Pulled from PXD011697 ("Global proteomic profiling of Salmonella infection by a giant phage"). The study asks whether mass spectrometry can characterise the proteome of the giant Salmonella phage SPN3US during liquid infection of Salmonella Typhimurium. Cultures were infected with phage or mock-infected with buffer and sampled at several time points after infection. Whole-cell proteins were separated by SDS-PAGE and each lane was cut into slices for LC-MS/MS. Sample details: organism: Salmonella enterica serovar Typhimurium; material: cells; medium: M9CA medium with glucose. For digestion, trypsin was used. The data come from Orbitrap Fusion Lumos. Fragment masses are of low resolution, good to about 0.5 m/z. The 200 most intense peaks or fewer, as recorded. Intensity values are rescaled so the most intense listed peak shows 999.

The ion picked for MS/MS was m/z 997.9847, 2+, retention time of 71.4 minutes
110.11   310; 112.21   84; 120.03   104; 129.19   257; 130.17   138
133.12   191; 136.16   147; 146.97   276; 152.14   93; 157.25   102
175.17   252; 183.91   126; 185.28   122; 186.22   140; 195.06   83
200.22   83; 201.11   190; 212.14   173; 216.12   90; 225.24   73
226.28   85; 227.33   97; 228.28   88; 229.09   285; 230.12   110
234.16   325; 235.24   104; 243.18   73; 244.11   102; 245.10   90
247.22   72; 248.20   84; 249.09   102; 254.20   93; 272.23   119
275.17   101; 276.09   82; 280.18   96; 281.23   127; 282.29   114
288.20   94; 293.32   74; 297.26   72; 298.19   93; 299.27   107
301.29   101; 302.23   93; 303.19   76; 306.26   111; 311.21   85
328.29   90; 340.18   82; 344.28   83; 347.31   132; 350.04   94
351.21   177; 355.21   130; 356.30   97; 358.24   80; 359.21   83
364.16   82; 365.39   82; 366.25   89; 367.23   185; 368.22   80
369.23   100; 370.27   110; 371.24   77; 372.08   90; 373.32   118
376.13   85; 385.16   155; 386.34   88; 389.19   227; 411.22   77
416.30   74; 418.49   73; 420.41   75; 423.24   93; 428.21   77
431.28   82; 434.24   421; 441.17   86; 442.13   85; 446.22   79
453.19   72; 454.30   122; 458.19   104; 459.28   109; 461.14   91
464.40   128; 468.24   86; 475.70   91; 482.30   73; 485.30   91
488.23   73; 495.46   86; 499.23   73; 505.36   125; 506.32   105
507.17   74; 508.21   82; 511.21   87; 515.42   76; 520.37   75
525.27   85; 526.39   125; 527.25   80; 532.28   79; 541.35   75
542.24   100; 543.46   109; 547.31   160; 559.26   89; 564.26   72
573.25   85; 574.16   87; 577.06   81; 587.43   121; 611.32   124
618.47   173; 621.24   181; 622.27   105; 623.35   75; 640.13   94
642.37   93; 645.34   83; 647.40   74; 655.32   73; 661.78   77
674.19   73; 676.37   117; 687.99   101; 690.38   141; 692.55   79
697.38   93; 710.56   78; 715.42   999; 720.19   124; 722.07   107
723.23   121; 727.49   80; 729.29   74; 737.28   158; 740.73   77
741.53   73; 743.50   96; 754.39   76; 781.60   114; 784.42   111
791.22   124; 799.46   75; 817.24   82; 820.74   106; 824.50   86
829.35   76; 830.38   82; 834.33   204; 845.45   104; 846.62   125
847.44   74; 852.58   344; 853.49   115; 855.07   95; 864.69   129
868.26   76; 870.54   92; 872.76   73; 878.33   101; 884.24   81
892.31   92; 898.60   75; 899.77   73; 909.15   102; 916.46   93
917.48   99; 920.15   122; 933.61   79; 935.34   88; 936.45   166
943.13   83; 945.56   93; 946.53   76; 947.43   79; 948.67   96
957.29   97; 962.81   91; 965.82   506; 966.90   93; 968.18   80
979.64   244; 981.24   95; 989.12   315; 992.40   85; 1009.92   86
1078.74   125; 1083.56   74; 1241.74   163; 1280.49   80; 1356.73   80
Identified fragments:
234.16  y2 +SK
347.31  y3 +I
434.24  y4 +S
547.31  y5 +I
618.47  y6 +A
715.42  y7 +P
852.58  y8 +H
965.82  y9 +L
1078.74  y10 +L
1241.74  y11 +Y
1356.73  y12 +D
229.09  b2 +NN
389.19  b3 +C[+57.0215]
754.39  b6 +SYD
1280.49  b10
216.12  y2-18
416.30  y4-18
212.14  b2-17
372.08  b3-17
458.19  b4-18
621.24  b5-18
737.28  b6-17
201.11  a2
989.12  precursor-18^2+
110.11  imm H
136.16  imm Y
853.49  y8 M+1
966.90  y9 M+1
Peptide call: NNC[+57.0215]SYDYLLHPAISISK
Estimated confidence: 0.99
Mods: carbamidomethylation on C3; Theoretical neutral mass: 1993.9568 Da; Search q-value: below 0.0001; Observed mass: 1993.955 Da; Stretches of unproven order: S4-Y5, S16-K17